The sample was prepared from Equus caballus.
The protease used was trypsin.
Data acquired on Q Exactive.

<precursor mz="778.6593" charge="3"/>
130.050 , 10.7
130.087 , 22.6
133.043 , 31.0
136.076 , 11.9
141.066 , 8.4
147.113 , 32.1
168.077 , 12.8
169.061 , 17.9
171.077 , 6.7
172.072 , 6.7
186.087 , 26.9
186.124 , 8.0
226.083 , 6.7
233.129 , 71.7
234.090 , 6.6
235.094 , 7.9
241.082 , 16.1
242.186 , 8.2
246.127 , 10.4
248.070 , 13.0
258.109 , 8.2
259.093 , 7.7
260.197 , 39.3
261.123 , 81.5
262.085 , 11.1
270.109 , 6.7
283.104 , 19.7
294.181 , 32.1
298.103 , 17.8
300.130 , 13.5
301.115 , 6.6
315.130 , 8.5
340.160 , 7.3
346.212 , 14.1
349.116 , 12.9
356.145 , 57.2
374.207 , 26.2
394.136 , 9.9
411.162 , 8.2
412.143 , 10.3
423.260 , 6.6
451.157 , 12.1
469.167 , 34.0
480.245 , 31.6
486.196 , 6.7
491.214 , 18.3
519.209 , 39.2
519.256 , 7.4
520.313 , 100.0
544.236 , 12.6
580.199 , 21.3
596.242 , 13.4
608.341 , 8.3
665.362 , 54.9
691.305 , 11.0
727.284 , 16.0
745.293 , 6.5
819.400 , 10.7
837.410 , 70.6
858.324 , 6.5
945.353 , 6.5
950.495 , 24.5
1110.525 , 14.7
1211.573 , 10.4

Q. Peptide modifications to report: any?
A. Modified: yes (carbamidomethylation on C10, carbamidomethylation on C12 and deamidation on N15).

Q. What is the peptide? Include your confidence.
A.
#1 QGENGQMMSC[Carbamidomethyl]TC[Carbamidomethyl]LGN[Deamidated]GKGEFK	0.98

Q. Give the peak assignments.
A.
y1-NH3 130.087
Imm-C(cam) 133.043
y1 147.113
b2-H2O 168.077
b2-NH3 169.061
b2 186.087
int GEN-H2O 283.104
y2 294.181
b3-NH3 298.103
int NGQ 300.130
int GEN 301.115
b3 315.130
int SC[Carbamidomethyl]T 349.116
b4-H2O 411.162
b4-NH3 412.143
b5-NH3 469.167
y4 480.245
b5 486.196
b6-H2O 596.242
y5 608.341
y6 665.362
b7-H2O 727.284
b7 745.293
y8-H2O 819.400
y8 837.410
b8-H2O 858.324
b9-H2O 945.353
y9 950.495
y10 1110.525
y11 1211.573

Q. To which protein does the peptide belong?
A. Fibronectin (FN1, Q28377), residues 2358 to 2378.

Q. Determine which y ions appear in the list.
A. y1, y2, y4, y5, y6, y8, y9, y10 and y11.

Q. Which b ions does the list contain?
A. b2, b3, b5 and b7.